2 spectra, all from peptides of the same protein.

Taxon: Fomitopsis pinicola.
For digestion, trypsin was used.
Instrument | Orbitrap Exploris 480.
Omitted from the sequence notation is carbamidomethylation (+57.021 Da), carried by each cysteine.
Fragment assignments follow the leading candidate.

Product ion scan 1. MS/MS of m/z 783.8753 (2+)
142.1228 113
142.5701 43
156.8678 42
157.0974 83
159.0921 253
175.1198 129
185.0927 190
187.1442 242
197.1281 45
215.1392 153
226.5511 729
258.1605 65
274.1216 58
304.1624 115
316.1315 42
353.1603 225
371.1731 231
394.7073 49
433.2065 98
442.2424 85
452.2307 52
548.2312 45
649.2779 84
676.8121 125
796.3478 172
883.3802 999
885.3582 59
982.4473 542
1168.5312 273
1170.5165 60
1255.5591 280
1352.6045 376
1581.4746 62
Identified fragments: 157.10: int. PS-CO; 159.09: Imm-W; 175.12: y1; 185.09: int. PS; 187.14: a2; 197.13: b2-H2O; 215.14: b2; 304.16: y2; 353.16: int. PSW-H2O; 371.17: int. PSW; 433.21: y3; 548.23: y4; 649.28: y5; 676.81: y11++; 796.35: y6; 883.38: y7; 982.45: y8; 1168.53: y9; 1255.56: y10; 1352.60: y11
Proposed sequence: ITPSWVSFTDEER
Est. probability: 0.99
Not ruled out: none

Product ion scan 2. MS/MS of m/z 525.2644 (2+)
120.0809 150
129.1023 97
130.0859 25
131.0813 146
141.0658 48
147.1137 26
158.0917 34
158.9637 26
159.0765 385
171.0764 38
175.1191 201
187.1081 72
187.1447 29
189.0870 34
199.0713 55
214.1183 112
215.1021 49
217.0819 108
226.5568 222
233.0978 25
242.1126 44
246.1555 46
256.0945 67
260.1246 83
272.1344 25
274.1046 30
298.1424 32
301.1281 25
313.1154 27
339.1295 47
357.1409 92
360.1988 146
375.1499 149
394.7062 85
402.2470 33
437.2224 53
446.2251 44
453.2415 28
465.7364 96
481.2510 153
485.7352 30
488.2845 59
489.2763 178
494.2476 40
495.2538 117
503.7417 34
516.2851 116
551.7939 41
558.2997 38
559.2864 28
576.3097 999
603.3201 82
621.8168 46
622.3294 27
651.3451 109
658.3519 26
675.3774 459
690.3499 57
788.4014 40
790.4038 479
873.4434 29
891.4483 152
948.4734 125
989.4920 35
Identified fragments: 131.08: a2; 141.07: b2-H2O; 158.09: y1-NH3; 159.08: b2; 175.12: y1; 187.11: int. VS; 189.09: int. TD-CO; 199.07: int. TD-H2O; 215.10: int. DV; 217.08: int. TD; 242.11: b3-H2O; 256.09: int. GTD-H2O; 260.12: b3; 274.10: int. GTD; 357.14: b4-H2O; 375.15: b4; 402.25: y3; 437.22: y8-H2O++; 446.23: y8++; 465.74: y9-H2O++; 489.28: y4; 558.30: y5-H2O; 559.29: y5-NH3; 576.31: y5; 658.35: y6-NH3; 675.38: y6; 790.40: y7; 873.44: y8-H2O; 891.45: y8; 948.47: y9
Proposed sequence: TGTDVSSNLR
Est. probability: 0.99
Not ruled out: none

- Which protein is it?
  non-chaperonin molecular chaperone ATPase (FOMPIDRAFT_1054958, S8DPM8, Fomitopsis schrenkii).

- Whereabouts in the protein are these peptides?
  ITPSWVSFTDEER (81-93), TGTDVSSNLR (272-281).

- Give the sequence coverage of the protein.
  The covered part amounts to 23 of 655 residues (4%).